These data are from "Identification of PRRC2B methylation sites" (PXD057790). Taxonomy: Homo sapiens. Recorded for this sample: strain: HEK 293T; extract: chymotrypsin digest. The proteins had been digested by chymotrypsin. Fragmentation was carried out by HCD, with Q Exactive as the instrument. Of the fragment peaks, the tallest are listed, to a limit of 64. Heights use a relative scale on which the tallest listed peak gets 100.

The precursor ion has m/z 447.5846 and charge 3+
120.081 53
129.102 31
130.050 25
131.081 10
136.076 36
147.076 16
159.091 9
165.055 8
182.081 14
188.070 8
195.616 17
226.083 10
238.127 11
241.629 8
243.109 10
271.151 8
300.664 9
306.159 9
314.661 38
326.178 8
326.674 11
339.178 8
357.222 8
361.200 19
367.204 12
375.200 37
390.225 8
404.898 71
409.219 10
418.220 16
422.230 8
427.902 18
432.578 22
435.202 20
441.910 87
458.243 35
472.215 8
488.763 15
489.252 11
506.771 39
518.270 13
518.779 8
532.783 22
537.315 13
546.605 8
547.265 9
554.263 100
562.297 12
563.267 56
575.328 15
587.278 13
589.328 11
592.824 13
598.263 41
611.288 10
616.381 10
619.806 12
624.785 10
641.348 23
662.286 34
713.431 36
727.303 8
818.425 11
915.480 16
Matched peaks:
ion	m/z
y1 +Q	147.076
y5	616.381
y6 +P	713.431
y6^2+	357.222
y10^2+	592.824
b4	472.215
b5^2+ +R	314.661
y1-NH3	130.050
b5-NH3	611.288
b9-NH3^2+	532.783
b10-NH3^2+	589.328
precursor-NH3^3+	441.910
First choice: REGERPSLRLQ, 0.99
Modifications: none
Monoisotopic mass: 1339.7320 Da
Precursor mass error: -0.1 ppm
Matched intensity: 22%
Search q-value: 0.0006
From protein: Eukaryotic translation initiation factor 3 subunit M (EIF3M, Q7L2H7)
Position in protein: 94-104
Protein's organism: Homo sapiens
Neutral mass: 1339.732 Da
Peptide ends: one end was not made by the enzyme